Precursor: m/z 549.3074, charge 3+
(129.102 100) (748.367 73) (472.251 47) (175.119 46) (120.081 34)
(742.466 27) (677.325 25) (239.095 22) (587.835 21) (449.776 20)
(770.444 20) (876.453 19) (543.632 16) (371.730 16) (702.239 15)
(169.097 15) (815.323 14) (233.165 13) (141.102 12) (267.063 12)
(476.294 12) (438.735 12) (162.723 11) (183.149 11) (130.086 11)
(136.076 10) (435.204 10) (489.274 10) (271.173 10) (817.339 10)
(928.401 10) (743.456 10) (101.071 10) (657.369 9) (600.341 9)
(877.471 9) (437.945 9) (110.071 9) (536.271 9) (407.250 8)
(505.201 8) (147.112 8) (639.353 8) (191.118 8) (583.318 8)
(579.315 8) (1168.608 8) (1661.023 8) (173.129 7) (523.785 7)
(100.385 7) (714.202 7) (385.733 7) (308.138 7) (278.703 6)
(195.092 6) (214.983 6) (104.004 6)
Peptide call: RLSDKGLKAELMER (very strong)
Elemental formula: C69H124N22O22S; Monoisotopic mass: 1644.8981 Da; Precursor error: +1.4 ppm; Share of listed intensity explained: 42%; Protein: Heterogeneous nuclear ribonucleoprotein U (HNRNPU, Q00839); Protein positions: 24-37; Precursor neutral mass: 1644.900 Da
Explained peaks: 175.119 [y1], 385.733 [b7²⁺], 435.204 [y3], 438.735 [y7²⁺], 449.776 [b8²⁺], 472.251 [b4], 476.294 [b9-H2O²⁺], 523.785 [y9²⁺], 543.632 [precursor-NH3³⁺], 579.315 [y10-NH3²⁺], 583.318 [b5-NH3], 587.835 [y10²⁺], 600.341 [b5], 639.353 [b6-H2O], 657.369 [b6], 677.325 [y5], 748.367 [y6], 770.444 [b7], 876.453 [y7]

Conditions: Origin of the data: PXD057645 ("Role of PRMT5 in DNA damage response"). The sample originates from Homo sapiens. The study examines PRMT5, a symmetric arginine dimethyltransferase, and its interacting nuclear and mitochondrial proteins in human cells, and evaluates arginine methylation of these partners. The protease used was trypsin. Note that the data were acquired on Orbitrap Exploris 240 with HCD fragmentation.